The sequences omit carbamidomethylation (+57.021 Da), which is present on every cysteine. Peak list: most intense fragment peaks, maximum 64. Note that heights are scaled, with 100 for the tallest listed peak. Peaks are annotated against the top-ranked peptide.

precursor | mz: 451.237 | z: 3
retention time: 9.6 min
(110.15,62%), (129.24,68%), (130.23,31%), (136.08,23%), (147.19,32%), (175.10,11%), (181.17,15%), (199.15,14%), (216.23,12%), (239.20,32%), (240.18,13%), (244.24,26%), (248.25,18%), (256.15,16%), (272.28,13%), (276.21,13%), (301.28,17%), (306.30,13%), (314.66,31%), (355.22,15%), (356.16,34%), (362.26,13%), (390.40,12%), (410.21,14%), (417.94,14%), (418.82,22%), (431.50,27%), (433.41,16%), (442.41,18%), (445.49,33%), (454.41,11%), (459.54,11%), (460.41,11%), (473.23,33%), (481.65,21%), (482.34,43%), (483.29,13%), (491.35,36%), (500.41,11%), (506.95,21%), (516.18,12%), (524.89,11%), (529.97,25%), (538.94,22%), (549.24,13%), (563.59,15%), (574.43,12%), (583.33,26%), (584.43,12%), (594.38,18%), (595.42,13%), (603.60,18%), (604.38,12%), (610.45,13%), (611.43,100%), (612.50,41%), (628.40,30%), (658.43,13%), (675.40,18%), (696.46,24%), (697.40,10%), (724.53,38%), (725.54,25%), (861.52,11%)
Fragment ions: 110.15 [immonium H]; 129.24 [y1-H2O]; 147.19 [y1]; 239.20 [b2-NH3]; 276.21 [y2]; 314.66 [y5(2+)]; 390.40 [y3]; 431.50 [b7(2+)]; 445.49 [parent-H2O(3+)]; 454.41 [a4]; 482.34 [b4]; 483.29 [b4 M+1]; 491.35 [y4]; 500.41 [y8(2+)]; 529.97 [b9-H2O(2+)]; 538.94 [b9(2+)]; 594.38 [b10-H2O(2+) or b5-NH3]; 603.60 [b10(2+)]; 611.43 [b5]; 612.50 [b5 M+1]; 628.40 [y5]; 724.53 [b6]; 861.52 [b7]
Assignment: VRPEEIHTNEK
Assignment confidence: 0.99
Theoretical neutral mass: 1350.6892 Da | Cleavages seen: 8 of 10 | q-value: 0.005 | Source protein: Myotubularin-related protein 12 (MTMR12, Q9C0I1) | Species: Homo sapiens | Observed mass: 1350.689 Da | Peptide ends: one end was not made by the enzyme | Residues the ladder does not order: V1-P3

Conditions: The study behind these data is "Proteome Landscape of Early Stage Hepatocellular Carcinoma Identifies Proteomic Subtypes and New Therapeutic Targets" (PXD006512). The sample was obtained from Homo sapiens. Protease for the digest: trypsin. Spectra from Orbitrap Fusion, fragmentation method HCD. Fragment m/z values are accurate only to about 0.5.